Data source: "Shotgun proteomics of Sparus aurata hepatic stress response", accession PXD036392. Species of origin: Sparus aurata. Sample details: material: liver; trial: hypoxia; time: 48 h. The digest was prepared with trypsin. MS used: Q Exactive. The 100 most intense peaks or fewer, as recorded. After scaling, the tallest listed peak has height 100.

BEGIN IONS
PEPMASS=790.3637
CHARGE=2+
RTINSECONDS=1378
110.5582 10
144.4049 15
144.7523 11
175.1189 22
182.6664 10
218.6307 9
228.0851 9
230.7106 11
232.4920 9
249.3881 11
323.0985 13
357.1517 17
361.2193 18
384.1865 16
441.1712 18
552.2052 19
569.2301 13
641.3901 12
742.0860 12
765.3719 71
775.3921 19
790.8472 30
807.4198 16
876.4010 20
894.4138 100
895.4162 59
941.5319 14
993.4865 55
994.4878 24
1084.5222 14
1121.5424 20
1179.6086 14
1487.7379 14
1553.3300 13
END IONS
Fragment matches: 175.1189 y1, 361.2193 y3, 765.3719 y7, 894.4138 y8, 993.4865 y9, 1121.5424 y10, 876.4010 y8-H2O, 441.1712 b4-H2O, 569.2301 b5-H2O, 357.1517 NNQ internal, 895.4162 y8 isotope, 994.4878 y9 isotope
Leading candidate: ETNNQVESSTESVR (0.90)
Modified residues: none; Elemental formula: C61H102N20O29; Mass error: +0.4 ppm; Matched intensity: 59%; Cleavages seen: 6 of 13; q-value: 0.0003